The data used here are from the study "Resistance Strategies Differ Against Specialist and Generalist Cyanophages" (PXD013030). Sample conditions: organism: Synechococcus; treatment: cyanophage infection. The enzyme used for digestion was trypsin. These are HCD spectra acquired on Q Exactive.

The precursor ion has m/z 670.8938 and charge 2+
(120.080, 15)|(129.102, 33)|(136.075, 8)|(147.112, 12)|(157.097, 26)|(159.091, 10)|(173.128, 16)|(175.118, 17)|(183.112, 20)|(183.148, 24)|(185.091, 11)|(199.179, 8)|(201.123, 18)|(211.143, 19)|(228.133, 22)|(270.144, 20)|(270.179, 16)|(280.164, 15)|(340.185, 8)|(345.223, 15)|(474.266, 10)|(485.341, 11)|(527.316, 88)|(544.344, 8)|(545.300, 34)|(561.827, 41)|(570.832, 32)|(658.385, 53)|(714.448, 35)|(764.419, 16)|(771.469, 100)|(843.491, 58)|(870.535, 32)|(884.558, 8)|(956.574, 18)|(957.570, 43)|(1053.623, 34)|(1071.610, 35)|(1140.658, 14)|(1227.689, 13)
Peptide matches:
- ISSPIEGLNLGLK (very strong)
Molecular formula: C60H105N15O19 | Precursor mass error: +1.4 ppm | Bond coverage: 8 of 12 | Precursor neutral mass: 1339.773 Da
Fragment annotation: 129.102 -> y1-H2O; 147.112 -> y1; 157.097 -> internal SP-CO; 173.128 -> a2; 183.112 -> b2-H2O; 183.148 -> internal PI-CO; 185.091 -> internal SP; 201.123 -> b2; 211.143 -> internal PI; 228.133 -> internal LN; 270.144 -> b3-H2O; 340.185 -> internal PIE; 527.316 -> y10²⁺; 544.344 -> y5; 561.827 -> y11-H2O²⁺; 570.832 -> y11²⁺; 714.448 -> y7; 843.491 -> y8; 956.574 -> y9; 1053.623 -> y10; 1140.658 -> y11; 1227.689 -> y12